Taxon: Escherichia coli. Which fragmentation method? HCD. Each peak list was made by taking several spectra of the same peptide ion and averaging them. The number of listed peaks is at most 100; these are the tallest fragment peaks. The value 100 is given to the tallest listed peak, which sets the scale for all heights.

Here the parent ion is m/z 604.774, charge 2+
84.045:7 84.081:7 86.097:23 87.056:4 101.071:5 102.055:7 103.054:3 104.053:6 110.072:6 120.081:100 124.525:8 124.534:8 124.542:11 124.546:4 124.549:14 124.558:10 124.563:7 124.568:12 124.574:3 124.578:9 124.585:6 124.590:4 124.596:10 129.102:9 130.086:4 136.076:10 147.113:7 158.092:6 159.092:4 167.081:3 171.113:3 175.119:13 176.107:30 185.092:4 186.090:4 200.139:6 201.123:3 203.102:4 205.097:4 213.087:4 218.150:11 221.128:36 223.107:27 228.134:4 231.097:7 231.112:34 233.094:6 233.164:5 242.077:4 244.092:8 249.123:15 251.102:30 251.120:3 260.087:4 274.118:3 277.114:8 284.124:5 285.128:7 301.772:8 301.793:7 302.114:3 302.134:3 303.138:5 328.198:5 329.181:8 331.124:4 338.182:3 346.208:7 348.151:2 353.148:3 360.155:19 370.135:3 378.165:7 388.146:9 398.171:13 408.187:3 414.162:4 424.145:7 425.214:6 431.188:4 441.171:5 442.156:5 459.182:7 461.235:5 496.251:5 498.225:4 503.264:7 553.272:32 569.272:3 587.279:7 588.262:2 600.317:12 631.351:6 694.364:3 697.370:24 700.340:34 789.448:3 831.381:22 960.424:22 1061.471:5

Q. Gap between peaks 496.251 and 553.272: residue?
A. The residue mass of glycine (G) is 57.021, which matches the gap of 57.021.

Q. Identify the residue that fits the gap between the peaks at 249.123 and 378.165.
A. The gap equals 129.042 and corresponds to glutamate (E), which has a residue mass of 129.043.

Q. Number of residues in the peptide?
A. The peptide is 10 residues long.

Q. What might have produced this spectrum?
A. FTEMFGASYR
Match confidence: 0.99

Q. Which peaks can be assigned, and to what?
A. immonium E-H2O at 84.045, immonium E at 102.055, immonium M at 104.053, immonium F at 120.081, immonium Y at 136.076, y(1)-NH3 at 158.092, y(1) at 175.119, a(2) at 221.128, b(2)-H2O at 231.112, b(2) at 249.123, y(2) at 338.182, b(3)-H2O at 360.155, b(3) at 378.165, y(3)-NH3 at 408.187, y(3) at 425.214, y(4) at 496.251, y(5) at 553.272, y(6) at 700.340, y(7) at 831.381, y(8) at 960.424, y(9) at 1061.471

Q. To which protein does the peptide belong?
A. Shikimate transporter (shiA, P76350), residues 368 to 377.